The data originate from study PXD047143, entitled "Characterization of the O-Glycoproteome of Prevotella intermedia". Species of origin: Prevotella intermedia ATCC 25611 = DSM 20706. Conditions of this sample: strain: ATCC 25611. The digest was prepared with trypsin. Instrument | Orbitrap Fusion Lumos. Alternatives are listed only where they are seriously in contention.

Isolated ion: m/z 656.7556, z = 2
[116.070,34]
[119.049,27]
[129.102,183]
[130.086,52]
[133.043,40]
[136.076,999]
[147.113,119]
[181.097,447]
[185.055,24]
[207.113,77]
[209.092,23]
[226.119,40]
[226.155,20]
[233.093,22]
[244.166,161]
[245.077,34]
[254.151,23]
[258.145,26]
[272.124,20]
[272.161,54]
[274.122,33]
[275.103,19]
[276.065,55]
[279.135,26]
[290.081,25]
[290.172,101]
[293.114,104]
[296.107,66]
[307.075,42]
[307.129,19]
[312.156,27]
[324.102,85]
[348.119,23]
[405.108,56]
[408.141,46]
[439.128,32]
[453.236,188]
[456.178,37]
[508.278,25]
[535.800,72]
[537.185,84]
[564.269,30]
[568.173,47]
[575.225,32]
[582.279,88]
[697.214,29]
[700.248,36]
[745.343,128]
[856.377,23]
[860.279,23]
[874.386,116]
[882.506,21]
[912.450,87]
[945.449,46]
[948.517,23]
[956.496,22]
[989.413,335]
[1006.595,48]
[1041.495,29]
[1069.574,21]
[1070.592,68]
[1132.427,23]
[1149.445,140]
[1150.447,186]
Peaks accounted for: y1-H2O (129.102), y1-NH3 (130.086), imm(C(cam)) (133.043), imm(Y) (136.076), y1 (147.113), internal-DE (245.077), y2-H2O (272.161), internal-EY-H2O (275.103), internal-C(cam)D (276.065), internal-YE(me)-CO (279.135), y2 (290.172), internal-EY (293.114), a2 (296.107), internal-YE(me) (307.129), b2 (324.102), internal-C(cam)DE (405.108), internal-DEY (408.141), b3 (439.128), y3 (453.236), internal-YEY (456.178), internal-DEYE (537.185), y4-H2O (564.269), b4 (568.173), y8++ (575.225), y4 (582.279), y5 (745.343), y6-H2O (856.377), b6 (860.279), y6 (874.386), y7 (989.413), y8-NH3 (1132.427), y8 (1149.445), y8 isotope (1150.447)
What it could be:
* YC(cam)DEYEYE(me)K [0.90]
Precursor error: +0.1 ppm
Bond coverage: 8 of 8
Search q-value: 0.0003
Neutral mass: 1311.497 Da
Stretches of unproven order: none